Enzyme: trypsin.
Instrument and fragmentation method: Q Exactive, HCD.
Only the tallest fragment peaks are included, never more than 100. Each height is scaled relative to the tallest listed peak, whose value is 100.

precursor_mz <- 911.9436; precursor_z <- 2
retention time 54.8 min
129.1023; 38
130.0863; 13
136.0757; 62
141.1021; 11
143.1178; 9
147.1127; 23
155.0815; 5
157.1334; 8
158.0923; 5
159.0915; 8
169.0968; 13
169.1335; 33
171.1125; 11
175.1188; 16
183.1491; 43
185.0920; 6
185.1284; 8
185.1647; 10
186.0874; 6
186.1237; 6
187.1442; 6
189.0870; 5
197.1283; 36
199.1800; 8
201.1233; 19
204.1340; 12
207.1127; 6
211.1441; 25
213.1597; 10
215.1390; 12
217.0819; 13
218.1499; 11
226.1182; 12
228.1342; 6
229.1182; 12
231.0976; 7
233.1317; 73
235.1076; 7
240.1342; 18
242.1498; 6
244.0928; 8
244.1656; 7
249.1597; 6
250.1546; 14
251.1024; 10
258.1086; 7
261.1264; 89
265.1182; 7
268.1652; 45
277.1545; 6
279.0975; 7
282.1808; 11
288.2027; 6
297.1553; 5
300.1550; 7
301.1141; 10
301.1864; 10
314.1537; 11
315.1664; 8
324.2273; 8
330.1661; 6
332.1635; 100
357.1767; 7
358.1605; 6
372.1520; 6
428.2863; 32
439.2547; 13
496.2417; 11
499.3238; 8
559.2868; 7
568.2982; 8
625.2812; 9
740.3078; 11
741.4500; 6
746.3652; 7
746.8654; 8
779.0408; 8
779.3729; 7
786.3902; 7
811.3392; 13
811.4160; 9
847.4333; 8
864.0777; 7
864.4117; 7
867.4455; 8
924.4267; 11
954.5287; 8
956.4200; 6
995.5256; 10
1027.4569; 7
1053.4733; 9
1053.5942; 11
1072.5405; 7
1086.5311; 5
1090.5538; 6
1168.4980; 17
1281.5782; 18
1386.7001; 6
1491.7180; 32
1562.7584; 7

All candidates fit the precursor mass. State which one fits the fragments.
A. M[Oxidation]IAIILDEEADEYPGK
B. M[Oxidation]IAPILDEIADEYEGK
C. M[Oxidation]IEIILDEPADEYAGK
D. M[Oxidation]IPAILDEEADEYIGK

It is B, M[Oxidation]IAPILDEIADEYEGK. Matching the b and y ions to the spectrum gives 8 for A, 15 for B, 4 for C and 8 for D.

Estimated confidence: 99%
Peak assignments:
- b3, 332.1635
- b2, 261.1264
- a2, 233.1317
- imm Y, 136.0757
- b3-CH4SO, 268.1652
- y1-H2O, 129.1023
- b2-CH4SO, 197.1283
- y13, 1491.7180
- y1, 147.1127
- y11, 1281.5782
- y10, 1168.4980
- y1-NH3, 130.0863
- y7, 811.3392
- PILD internal, 439.2547
- y2, 204.1340
- y6, 740.3078
- y8, 924.4267
- b3-H2O, 314.1537
- y4, 496.2417
- IAP internal, 282.1808
- y9, 1053.4733
- y5, 625.2812
- PIL internal, 324.2273
- y13 2+ iso1, 746.8654
- y3-H2O, 315.1664
- PILDE internal, 568.2982
- y13 2+, 746.3652
- IAD internal, 300.1550
- y14, 1562.7584
- y2-H2O, 186.1237
- LDE internal, 358.1605